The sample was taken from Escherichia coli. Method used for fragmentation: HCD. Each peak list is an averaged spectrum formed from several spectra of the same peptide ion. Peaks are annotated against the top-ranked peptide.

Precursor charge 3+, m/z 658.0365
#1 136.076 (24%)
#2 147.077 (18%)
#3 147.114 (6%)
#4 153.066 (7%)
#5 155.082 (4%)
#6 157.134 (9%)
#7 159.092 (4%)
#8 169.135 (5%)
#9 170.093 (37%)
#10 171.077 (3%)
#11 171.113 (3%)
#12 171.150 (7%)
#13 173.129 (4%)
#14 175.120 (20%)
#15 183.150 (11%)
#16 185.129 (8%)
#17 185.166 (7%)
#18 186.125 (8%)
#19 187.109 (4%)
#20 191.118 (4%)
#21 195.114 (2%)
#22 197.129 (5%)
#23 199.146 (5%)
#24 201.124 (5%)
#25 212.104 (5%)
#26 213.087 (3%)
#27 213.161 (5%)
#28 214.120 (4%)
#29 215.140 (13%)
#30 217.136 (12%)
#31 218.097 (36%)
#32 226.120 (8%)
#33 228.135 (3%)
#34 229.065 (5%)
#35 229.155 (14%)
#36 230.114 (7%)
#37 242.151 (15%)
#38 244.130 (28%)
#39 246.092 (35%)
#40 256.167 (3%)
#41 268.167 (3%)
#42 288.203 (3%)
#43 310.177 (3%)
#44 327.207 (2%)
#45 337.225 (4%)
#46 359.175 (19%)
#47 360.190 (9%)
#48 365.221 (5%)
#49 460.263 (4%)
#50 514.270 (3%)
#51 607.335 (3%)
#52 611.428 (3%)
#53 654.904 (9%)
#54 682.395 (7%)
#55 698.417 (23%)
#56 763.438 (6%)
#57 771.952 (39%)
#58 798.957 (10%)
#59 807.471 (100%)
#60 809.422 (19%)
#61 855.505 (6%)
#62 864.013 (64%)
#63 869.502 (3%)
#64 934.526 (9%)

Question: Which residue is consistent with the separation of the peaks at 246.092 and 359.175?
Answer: A residue mass of 113.084, that of leucine or isoleucine (L/I), matches the observed gap of 113.083.

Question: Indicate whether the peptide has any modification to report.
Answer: Negative.

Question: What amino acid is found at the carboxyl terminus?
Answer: R, that is, arginine.

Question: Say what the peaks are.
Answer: y_1 at 175.120, y_2 at 288.203, y_5 at 611.428, y_11++ at 654.904, y_12++ at 698.417, y_13++ at 771.952, y_14++ at 807.471, y_15++ at 864.013, b_2 at 246.092, b_3 at 359.175, y_13-NH3++ at 763.438, y_14-NH3++ at 798.957, y_15-NH3++ at 855.505, b_2-NH3 at 229.065, a_2 at 218.097, internal-IA-CO at 157.134, internal-IA at 185.129

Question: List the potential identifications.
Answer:
  NMIAFSGSHFRLPLLLR: near certain

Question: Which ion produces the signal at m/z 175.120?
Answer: m/z: 175.120 | Ion: y_1 | Description: the last residue (R), charge 1+

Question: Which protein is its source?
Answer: Phosphoglycerol transferase I (mdoB, P39401), residues 501 to 517.

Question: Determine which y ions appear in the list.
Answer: y1, y2, y5, y11, y12, y13, y14 and y15.

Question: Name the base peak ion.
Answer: The signal at m/z 807.471 corresponds to y_14++, namely the last 14 residues (AFSGSHFRLPLLLR), charge 2+.